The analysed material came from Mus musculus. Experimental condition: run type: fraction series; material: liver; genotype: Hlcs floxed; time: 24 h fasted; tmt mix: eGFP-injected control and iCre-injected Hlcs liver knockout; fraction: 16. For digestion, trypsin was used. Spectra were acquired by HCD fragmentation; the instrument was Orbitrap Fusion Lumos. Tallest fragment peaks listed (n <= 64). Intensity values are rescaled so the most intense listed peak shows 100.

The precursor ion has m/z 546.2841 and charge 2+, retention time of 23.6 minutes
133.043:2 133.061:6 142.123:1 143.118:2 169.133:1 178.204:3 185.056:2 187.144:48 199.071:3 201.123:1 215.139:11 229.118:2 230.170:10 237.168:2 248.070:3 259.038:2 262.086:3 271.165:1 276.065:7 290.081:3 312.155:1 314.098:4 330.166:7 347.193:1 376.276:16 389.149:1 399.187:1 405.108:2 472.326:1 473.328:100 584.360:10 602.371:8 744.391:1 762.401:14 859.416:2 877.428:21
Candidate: TLDC[+57.0215]EPK[+229.1629], 0.99
Calculated monoisotopic mass: 1090.5532 Da; Mass error: +0.5 ppm; Intensity explained: 90%; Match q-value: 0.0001; Observed mass: 1090.554 Da; Order not fixed by the main ion series: T1-L2
Ion assignments:
| m/z | ion |
|---|---|
| 133.043 | immonium C(cam) |
| 187.144 | a(2) |
| 201.123 | LD-CO internal |
| 215.139 | b(2) |
| 229.118 | LD internal |
| 230.170 | whole tag |
| 248.070 | DC[+57.0215]-CO internal |
| 262.086 | C[+57.0215]E-CO internal |
| 276.065 | DC[+57.0215] internal |
| 290.081 | C[+57.0215]E internal |
| 312.155 | b(3)-H2O |
| 330.166 | b(3) |
| 376.276 | y(1) |
| 389.149 | LDC[+57.0215] internal |
| 405.108 | DC[+57.0215]E internal |
| 473.328 | y(2) |
| 584.360 | y(3)-H2O |
| 602.371 | y(3) |
| 744.391 | y(4)-H2O |
| 762.401 | y(4) |
| 859.416 | y(5)-H2O |
| 877.428 | y(5) |